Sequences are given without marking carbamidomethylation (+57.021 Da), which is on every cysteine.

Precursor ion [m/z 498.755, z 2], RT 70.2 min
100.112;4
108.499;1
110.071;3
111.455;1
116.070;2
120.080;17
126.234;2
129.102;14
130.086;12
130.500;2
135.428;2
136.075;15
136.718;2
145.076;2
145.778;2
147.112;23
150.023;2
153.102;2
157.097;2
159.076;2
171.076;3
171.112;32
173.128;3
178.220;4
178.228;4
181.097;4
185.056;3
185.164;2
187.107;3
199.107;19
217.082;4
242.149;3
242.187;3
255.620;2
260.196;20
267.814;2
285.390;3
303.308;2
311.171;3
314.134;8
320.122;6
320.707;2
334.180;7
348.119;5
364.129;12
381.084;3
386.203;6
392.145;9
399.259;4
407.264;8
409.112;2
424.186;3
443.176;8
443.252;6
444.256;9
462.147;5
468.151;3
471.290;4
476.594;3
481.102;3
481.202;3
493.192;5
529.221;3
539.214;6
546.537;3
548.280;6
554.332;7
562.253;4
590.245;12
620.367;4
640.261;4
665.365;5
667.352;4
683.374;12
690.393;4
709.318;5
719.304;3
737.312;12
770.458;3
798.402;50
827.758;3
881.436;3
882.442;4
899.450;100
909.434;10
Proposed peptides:
1. PTDEFFLK (almost certain, 99%)
PTMs: none
Theoretical neutral mass: 995.4964 Da
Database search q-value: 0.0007
Protein match: Collagen alpha-3(VI) chain (COL6A3, P12111)
Protein's organism: Homo sapiens
Observed mass: 995.495 Da
Order not shown by the fragments: none
Labelled peaks:
ion	m/z
imm. F	120.080
y1-H2O	129.102
y1-NH3	130.086
y1	147.112
a2	171.112
b2-H2O	181.097
b2	199.107
internal TD	217.082
y2-H2O	242.187
y2	260.196
b3	314.134
internal DEF	392.145
y3	407.264
internal EFF	424.186
b4	443.176
internal TDEF	493.192
internal DEFF	539.214
y4	554.332
a5	562.253
b5	590.245
y5-H2O	665.365
y5	683.374
a6	709.318
b6-H2O	719.304
b6	737.312
y6	798.402
y7-H2O	881.436
y7	899.450

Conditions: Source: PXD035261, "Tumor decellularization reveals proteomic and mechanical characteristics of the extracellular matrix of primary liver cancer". Organism(s): Homo sapiens. The protein sample was treated with trypsin for digestion. Acquisition details: instrument Orbitrap Fusion Lumos, fragmentation HCD.